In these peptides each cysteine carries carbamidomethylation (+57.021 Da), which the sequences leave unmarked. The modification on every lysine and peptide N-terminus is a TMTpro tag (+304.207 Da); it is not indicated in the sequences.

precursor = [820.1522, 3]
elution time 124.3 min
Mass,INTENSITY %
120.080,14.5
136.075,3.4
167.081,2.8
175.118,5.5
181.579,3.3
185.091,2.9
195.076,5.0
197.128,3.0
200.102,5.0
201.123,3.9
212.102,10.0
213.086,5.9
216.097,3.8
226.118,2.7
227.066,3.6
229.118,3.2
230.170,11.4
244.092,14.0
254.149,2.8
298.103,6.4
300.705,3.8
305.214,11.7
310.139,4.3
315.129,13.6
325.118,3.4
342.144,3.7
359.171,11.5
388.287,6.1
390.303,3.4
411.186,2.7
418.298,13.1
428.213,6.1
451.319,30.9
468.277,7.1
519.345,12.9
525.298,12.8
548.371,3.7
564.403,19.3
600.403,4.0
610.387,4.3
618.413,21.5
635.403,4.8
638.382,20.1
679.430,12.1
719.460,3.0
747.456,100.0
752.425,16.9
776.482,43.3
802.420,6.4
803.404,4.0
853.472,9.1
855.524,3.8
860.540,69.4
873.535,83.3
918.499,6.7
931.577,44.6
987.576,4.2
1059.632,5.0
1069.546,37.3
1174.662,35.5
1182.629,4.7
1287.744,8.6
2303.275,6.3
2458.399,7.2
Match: LTVELAQDLLANPPDLK
Certainty: confident
Molecular formula: C99[13C]14H190N22[15N]4O33 | Precursor mass error: +0.3 ppm | Intensity explained: 71% | Bond coverage: 15 of 16 | Protein's organism: Mus musculus | Order not shown by the fragments: L10-A11
Marked peaks: b4 (747.46), y5 (873.54), b5 (860.54), b6 (931.58), y4 (776.48), b8 (1174.66), y1 (451.32), b3 (618.41), y2 (564.40), internal QD (244.09), internal AQD (315.13), b1 (418.30), b2 (519.35), y3 (679.43), tag ion (305.21), internal NP (212.10), b9 (1287.74), internal LAQD (428.21), internal PD (213.09), b7 (1059.63), internal AQ (200.10), internal PPD (310.14), y6 (987.58), b3-18 (600.40), internal TV (201.12), internal QD-28 (216.10), y5-18 (855.52), a1 (390.30), internal VE (229.12), a4 (719.46), internal PD-28 (185.09)

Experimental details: This sample is of Mus musculus origin. Experimental condition: material: chondrocytes; extract: total protein (unenriched); fraction: 10. Enzyme used for proteolysis: trypsin. Note that the instrument was Orbitrap Fusion Lumos.